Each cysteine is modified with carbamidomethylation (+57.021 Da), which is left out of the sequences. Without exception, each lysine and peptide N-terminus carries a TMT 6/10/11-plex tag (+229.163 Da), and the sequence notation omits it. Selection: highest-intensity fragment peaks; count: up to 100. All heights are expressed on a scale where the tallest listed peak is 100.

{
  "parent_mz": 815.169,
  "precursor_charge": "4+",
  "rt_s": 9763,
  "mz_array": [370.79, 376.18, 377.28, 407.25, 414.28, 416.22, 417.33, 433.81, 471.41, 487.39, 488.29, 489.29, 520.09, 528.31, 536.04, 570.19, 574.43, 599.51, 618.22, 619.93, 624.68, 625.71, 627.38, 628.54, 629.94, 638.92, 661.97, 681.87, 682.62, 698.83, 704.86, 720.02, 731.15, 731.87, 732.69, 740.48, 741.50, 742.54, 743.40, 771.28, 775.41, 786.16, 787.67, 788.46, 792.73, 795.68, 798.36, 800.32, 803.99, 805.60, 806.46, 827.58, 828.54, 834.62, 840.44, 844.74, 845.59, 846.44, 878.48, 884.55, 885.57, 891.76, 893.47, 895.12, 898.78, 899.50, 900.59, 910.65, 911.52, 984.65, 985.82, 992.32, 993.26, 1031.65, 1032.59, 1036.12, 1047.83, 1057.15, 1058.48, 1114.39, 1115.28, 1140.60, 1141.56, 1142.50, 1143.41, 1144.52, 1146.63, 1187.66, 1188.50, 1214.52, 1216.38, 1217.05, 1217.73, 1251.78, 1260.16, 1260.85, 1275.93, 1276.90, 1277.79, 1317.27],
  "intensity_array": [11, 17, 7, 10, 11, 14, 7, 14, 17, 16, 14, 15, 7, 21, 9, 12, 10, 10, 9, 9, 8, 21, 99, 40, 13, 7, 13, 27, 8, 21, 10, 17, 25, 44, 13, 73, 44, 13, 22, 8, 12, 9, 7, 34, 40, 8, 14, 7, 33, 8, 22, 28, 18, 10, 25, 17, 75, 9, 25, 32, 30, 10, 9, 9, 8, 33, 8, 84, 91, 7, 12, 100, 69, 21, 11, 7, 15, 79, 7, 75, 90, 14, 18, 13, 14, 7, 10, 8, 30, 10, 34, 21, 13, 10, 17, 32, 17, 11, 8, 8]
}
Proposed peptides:
  IQGVLSGFDEYMNLVLTHAQEIHEER - confident
Monoisotopic mass: 3256.6390 Da
Share of listed intensity explained: 37%
Cleavages seen: 12 of 25
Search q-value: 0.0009
Measured neutral mass: 3256.647 Da
Stretches of unproven order: I1-Q2, M12-L14, V15-I22, H23-R26
Assignments: 570.19 = y4, 910.65 = y15²⁺, 992.32 = y16²⁺, 1114.39 = y18²⁺, 1187.66 = y19²⁺, 1216.38 = y20²⁺, 471.41 = b2, 528.31 = b3, 627.38 = b4, 740.48 = b5, 827.58 = b6, 884.55 = b7, 1031.65 = b8, 1146.63 = b9, 898.78 = b14²⁺, 416.22 = y3-NH3, 1115.28 = b18-H2O²⁺, 628.54 = b4 iso1, 741.50 = b5 iso1, 828.54 = b6 iso1, 1032.59 = b8 iso1

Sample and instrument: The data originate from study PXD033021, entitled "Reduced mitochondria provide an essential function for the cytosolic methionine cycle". Source organism: Paratrimastix pyriformis. Conditions of this sample: material: cells; tmt channels: differential centrifugation subcellular fractions (LOPIT). Digestion was done with trypsin. Fragmentation: CID; instrument: Orbitrap Fusion. Expect fragment mass errors of up to 0.5 m/z.